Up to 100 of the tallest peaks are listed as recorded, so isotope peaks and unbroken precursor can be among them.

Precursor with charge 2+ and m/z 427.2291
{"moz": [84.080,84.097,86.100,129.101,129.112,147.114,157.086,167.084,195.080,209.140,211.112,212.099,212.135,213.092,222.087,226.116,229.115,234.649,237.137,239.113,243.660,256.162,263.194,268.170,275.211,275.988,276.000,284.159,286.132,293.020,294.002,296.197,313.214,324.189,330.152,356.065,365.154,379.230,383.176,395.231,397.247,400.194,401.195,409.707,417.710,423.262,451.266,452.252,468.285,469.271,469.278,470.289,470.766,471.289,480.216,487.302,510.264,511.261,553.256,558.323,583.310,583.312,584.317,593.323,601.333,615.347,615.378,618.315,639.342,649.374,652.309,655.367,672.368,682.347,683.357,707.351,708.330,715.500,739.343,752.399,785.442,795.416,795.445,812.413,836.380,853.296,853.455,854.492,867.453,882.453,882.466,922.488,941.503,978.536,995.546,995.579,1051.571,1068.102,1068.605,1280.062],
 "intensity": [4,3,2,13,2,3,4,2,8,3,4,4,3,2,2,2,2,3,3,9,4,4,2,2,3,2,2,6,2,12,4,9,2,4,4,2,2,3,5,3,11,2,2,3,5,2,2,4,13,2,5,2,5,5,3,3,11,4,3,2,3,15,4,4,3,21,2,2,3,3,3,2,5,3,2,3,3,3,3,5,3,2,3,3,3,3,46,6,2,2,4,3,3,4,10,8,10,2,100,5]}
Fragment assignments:
147.11	y1
471.29	y4
558.32	y5
615.35	y6
752.40	y7
239.11	b2
480.22	b5
707.35	b7
129.10	y1-H2O
365.15	b4-H2O
853.46	p
84.08	immonium K-NH3
Match: THGSPLNK
Assignment confidence: strong
Also possible: none in contention
Chemical formula: C36H60N12O12 | Backbone bonds with an ion: 6 of 7 | Observed mass: 852.444 Da | Order not fixed by the main ion series: L6-N7

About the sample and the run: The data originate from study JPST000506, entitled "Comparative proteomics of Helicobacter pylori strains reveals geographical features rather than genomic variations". Conditions of this sample: organism: Helicobacter pylori. Proteins were proteolysed with trypsin.